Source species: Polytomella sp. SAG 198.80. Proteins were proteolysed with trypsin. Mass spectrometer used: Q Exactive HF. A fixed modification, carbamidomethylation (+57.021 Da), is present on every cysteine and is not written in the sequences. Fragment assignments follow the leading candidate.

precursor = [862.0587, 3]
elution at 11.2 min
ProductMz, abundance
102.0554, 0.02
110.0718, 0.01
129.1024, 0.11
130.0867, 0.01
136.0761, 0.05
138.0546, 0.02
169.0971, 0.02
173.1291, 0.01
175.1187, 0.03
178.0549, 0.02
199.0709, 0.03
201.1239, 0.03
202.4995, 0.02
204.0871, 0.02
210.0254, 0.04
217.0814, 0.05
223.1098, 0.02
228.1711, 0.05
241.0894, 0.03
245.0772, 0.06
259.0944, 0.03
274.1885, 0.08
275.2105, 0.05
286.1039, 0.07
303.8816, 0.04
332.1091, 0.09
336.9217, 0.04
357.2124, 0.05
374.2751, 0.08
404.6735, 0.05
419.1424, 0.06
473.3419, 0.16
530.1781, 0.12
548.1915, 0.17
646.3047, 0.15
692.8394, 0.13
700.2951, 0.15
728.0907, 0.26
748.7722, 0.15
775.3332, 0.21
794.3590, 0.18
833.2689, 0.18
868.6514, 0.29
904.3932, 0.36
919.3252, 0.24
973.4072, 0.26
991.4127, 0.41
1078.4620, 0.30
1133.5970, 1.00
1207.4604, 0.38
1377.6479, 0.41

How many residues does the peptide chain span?
Residue count: 23.

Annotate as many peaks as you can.
m/z 275.21: y2
m/z 374.28: y3
m/z 473.34: y4
m/z 1133.60: y10
m/z 1377.65: y12
m/z 228.17: b2
m/z 357.21: b3
m/z 646.30: b6
m/z 775.33: b7
m/z 904.39: b8
m/z 991.41: b9
m/z 1078.46: b10
m/z 129.10: y1-H2O
m/z 130.09: y1-NH3
m/z 973.41: b9-H2O
m/z 199.07: internal ES-H2O
m/z 217.08: internal ES
m/z 245.08: internal DE
m/z 332.11: internal SDE
m/z 419.14: internal ESSD
m/z 102.06: E immonium

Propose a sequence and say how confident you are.
KVESSDEESSEDESSEEEVVVKK
Match confidence: 0.99

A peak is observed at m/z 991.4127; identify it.
For m/z 991.4127, the assignment is b9: the first 9 residues (KVESSDEES), charge 1+.

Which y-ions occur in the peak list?
y2, y3, y4, y10 and y12.

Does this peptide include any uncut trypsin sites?
Missed cleavage count: 2; located after K1 and K22.

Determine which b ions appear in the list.
b2, b3, b6, b7, b8, b9 and b10.